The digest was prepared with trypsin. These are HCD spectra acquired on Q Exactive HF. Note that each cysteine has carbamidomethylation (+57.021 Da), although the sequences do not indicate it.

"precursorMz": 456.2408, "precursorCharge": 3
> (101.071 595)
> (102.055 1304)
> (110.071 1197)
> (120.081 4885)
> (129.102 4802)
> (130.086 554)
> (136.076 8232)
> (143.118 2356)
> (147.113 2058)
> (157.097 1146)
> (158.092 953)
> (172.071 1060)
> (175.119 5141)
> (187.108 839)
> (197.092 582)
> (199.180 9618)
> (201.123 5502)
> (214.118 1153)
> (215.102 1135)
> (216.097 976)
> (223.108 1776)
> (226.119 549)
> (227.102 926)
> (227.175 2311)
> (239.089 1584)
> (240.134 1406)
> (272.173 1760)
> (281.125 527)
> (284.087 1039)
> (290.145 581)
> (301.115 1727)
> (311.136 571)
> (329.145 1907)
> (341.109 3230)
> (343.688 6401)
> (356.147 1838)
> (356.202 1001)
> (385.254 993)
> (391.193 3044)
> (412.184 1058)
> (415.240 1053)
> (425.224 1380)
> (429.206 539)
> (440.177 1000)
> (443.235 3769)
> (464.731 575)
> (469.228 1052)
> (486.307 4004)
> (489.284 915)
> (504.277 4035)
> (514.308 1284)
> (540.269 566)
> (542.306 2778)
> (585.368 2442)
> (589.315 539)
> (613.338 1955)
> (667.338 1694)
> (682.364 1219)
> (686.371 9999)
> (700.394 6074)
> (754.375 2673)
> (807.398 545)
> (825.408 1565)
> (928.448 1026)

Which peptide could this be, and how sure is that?
1. RAQSVASYLTDR | 99%

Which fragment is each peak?
| m/z | ion |
|---|---|
| 101.07 | immonium Q |
| 136.08 | immonium Y |
| 158.09 | y1-NH3 |
| 175.12 | y1 |
| 290.15 | y2 |
| 356.20 | b3 |
| 391.19 | y3 |
| 415.24 | a4 |
| 425.22 | b4-H2O |
| 443.24 | b4 |
| 504.28 | y4 |
| 514.31 | a5 |
| 542.31 | b5 |
| 613.34 | b6 |
| 667.34 | y5 |
| 682.36 | b7-H2O |
| 754.38 | y6 |
| 807.40 | y7-H2O |
| 825.41 | y7 |

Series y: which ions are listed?
y1, y2, y3, y4, y5, y6 and y7.

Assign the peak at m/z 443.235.
m/z: 443.235 | Ion: b4 | Description: the first 4 residues (RAQS), charge 1+

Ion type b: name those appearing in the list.
b3, b4, b5 and b6.